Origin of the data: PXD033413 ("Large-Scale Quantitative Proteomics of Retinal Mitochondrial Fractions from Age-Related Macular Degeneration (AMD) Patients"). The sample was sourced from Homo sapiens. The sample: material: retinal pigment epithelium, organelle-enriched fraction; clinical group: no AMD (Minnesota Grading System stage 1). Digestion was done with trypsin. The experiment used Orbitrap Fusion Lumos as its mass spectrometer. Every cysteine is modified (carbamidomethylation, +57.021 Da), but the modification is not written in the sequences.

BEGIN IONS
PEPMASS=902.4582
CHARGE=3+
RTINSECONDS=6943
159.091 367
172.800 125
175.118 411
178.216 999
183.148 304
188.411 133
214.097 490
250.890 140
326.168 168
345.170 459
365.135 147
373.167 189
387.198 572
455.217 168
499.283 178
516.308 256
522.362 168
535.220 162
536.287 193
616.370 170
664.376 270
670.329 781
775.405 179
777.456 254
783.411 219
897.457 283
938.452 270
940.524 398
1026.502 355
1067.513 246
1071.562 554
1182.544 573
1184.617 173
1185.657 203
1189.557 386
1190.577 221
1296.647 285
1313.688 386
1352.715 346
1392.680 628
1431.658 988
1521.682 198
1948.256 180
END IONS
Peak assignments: y4 = 516.308; y6 = 775.405; y8 = 1067.513; y9 = 1182.544; y11 = 1392.680; b6 = 664.376; b7 = 777.456; b8 = 940.524; b9 = 1071.562; b9^2 = 536.287; b11 = 1313.688; y4-NH3 = 499.283; b11-NH3 = 1296.647; int(PID) = 326.168
Possible peptides:
#1 KHGLEVIYMIEPIDEYCVQQLK: high, 90%
Modified residues: only the fixed ones | Bonds covered: 9 of 21 | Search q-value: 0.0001 | Source protein: Heat shock protein HSP 90-alpha (HSP90AA1, P07900) | Species: Homo sapiens
Looks chimeric with: WWNQYENLPWPDR/2 at m/z 902.41, with y1 = 175.118; b2 = 373.167; y3 = 387.198; y5 = 670.329; y6 = 783.411; y7 = 897.457; y8 = 1026.502; y9 = 1189.557; y11 = 1431.658